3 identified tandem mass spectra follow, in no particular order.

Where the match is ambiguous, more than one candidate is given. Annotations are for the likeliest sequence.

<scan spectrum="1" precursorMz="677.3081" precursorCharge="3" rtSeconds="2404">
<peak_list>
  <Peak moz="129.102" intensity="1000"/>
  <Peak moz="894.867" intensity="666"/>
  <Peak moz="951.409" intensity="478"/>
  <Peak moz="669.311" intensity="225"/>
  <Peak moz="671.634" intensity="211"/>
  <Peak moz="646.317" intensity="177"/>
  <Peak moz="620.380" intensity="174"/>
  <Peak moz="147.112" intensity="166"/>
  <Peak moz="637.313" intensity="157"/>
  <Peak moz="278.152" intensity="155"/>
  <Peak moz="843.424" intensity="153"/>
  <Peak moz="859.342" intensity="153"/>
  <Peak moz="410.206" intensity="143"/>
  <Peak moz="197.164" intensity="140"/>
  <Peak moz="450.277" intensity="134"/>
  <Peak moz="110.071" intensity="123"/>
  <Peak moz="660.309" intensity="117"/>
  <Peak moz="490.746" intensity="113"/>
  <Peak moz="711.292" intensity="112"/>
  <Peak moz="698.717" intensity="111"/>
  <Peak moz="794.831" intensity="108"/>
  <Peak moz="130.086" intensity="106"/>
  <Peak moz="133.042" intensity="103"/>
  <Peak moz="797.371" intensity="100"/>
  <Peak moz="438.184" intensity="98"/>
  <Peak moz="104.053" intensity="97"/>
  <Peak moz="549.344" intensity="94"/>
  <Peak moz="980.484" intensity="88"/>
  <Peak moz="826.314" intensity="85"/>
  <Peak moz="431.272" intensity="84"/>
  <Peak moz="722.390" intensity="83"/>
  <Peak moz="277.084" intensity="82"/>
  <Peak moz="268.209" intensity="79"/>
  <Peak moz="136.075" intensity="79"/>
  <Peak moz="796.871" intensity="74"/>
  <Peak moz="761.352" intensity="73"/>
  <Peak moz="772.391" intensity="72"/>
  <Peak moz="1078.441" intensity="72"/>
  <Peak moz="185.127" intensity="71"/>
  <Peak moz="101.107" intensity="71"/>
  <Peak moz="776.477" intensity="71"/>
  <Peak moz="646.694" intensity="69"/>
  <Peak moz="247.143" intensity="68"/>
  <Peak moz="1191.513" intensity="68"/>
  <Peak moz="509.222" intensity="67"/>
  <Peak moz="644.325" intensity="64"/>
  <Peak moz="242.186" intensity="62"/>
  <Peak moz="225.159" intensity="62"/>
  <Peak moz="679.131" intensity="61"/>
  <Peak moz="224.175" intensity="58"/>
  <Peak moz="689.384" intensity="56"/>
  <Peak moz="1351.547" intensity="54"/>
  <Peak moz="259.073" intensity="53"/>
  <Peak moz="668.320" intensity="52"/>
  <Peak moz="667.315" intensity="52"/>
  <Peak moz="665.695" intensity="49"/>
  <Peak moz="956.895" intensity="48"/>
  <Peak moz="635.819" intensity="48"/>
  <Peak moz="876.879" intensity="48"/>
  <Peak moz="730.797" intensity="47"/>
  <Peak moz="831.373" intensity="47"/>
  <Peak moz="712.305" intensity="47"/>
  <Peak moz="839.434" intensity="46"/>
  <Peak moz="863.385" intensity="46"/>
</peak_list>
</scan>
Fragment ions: 147.112 is y1 +K; 278.152 is y2 +M; 438.184 is y3 +C[Carbamidomethyl]; 509.222 is y4 +A; 711.292 is y6 +MA; 826.314 is y7 +D; 730.797 is y12 2+; 794.831 is y13 2+ +Q; 859.342 is y14 2+ +E; 894.867 is y15 2+ +A; 951.409 is y16 2+ +L; 242.186 is b2 +KL; 660.309 is b11 2+; 761.352 is b13 2+ +MA; 796.871 is b14 2+ +A; 876.879 is b15 2+ +C[Carbamidomethyl]; 129.102 is y1-H2O; 130.086 is y1-NH3; 224.175 is b2-H2O; 225.159 is b2-NH3; 101.107 is a1; 671.634 is precursor-NH3 3+; 185.127 is int(LA); 104.053 is imm M; 133.042 is imm C(cam); 136.075 is imm Y; 797.371 is b14 2+ iso1
Suggested sequence: KLAEQAERYDDMAAC[Carbamidomethyl]MK [0.99]

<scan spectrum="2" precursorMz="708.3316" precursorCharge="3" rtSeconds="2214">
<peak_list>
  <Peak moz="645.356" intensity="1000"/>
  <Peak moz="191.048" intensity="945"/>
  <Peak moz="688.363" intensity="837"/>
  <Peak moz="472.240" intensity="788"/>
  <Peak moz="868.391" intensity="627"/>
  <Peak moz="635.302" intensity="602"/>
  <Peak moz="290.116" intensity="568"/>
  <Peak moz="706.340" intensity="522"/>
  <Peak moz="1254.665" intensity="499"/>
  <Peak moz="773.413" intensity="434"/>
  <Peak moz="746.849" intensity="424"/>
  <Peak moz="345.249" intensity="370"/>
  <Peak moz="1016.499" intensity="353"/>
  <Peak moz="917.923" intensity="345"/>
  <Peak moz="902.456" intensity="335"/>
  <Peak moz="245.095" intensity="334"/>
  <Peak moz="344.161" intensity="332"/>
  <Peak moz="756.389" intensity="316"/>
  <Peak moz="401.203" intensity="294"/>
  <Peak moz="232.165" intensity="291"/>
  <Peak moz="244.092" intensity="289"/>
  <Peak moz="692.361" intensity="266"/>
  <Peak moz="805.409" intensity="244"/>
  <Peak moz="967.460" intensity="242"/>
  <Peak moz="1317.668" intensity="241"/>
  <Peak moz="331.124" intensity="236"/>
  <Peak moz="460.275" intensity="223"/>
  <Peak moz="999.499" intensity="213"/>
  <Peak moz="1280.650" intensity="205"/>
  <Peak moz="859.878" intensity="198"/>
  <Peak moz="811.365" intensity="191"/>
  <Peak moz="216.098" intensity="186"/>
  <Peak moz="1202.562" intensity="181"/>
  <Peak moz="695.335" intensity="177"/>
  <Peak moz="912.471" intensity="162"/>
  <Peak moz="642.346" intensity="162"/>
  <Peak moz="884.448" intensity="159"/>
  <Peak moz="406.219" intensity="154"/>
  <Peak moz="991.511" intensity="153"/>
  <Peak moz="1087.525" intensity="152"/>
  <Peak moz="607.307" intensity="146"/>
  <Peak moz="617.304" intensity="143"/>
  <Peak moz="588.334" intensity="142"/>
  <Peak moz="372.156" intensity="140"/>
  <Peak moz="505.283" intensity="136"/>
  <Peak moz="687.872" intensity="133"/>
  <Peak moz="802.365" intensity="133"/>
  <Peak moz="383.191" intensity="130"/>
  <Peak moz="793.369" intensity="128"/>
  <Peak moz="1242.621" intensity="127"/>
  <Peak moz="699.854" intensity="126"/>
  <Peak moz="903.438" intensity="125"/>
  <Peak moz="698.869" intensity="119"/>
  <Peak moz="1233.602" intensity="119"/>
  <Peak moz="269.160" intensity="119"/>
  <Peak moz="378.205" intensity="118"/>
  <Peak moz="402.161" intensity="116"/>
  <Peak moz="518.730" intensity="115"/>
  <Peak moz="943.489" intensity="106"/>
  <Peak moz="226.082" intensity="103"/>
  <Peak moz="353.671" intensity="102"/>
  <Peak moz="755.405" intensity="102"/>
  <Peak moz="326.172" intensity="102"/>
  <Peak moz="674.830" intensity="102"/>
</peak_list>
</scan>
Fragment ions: 269.160 is y2 +LH; 406.219 is y3 +H; 505.283 is y4 +V; 642.346 is y5 +H; 805.409 is y6 +Y; 991.511 is y8 +SV; 1233.602 is y11 +GGQ; 617.304 is y11 2+; 674.830 is y12 2+ +D; 746.849 is y14 2+ +GS; 811.365 is y15 2+ +E; 868.391 is y16 2+ +N; 917.923 is y17 2+ +V; 967.460 is y18 2+ +V; 802.365 is y15-H2O 2+; 859.878 is y16-NH3 2+
Suggested sequence: [Acetyl]-M[Oxidation]VVNEGSDGGQSVYHVHLH [0.90]

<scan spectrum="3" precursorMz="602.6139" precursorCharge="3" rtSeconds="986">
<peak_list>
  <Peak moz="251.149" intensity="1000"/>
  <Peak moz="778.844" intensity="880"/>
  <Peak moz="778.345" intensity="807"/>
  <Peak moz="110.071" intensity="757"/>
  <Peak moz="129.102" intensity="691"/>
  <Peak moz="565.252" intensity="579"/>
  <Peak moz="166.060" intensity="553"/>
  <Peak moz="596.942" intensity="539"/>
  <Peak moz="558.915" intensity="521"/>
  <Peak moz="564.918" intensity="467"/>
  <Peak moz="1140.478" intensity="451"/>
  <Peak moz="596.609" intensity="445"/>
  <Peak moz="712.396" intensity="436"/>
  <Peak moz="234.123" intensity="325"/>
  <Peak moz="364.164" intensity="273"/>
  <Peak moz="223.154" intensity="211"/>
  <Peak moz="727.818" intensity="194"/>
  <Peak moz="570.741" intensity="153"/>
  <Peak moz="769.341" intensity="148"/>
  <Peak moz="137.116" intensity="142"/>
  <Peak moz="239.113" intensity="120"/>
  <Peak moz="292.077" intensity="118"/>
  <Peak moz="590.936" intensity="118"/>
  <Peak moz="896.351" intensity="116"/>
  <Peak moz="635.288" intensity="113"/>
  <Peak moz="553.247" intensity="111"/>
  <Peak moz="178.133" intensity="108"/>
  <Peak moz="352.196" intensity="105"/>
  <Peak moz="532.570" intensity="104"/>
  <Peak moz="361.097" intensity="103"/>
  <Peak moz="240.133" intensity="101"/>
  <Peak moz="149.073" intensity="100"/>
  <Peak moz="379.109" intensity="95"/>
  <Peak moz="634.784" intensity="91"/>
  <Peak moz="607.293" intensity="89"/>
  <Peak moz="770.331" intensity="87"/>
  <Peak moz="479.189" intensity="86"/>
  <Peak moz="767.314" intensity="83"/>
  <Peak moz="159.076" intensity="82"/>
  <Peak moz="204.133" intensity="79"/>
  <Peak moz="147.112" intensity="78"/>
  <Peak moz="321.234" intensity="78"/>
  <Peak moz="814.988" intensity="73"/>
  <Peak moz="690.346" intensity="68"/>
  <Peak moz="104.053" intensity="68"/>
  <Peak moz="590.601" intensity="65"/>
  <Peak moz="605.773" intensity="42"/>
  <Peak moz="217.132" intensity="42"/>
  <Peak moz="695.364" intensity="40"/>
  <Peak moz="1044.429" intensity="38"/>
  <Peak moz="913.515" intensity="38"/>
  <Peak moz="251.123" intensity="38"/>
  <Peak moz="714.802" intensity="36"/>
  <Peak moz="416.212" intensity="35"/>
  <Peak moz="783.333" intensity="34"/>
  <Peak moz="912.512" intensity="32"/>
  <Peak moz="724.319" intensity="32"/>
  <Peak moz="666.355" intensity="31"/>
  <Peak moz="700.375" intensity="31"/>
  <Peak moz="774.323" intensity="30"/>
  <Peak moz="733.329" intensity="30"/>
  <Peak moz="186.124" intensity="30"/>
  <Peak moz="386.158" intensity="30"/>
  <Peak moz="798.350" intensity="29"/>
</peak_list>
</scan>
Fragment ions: 147.112 is y1 +K; 204.133 is y2 +G; 364.164 is y3 +C[Carbamidomethyl]; 479.189 is y4 +D; 767.314 is y6 +C[Carbamidomethyl]K; 896.351 is y7 +E; 1140.478 is y9 +PF; 570.741 is y9 2+; 634.784 is y10 2+ +K; 727.818 is y12 2+ +GE; 778.345 is y13 2+ +T; 564.918 is y14 3+ +H; 251.149 is b2 +IH; 352.196 is b3 +T; 666.355 is b6 +GEK; 129.102 is y1-H2O; 186.124 is y2-H2O; 769.341 is y13-H2O 2+; 223.154 is a2; 596.609 is precursor-H2O 3+; 596.942 is precursor-NH3 3+; 159.076 is int(TG); 239.113 is int(HT); 416.212 is int(TGEK); 110.071 is imm H; 565.252 is y14 3+ iso1; 635.288 is y10 2+ iso1; 778.844 is y13 2+ iso1
Suggested sequence: IHTGEKPFEC[Carbamidomethyl]KDC[Carbamidomethyl]GK [0.99]

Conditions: Material from Homo sapiens was analysed. Precursors were fragmented using HCD.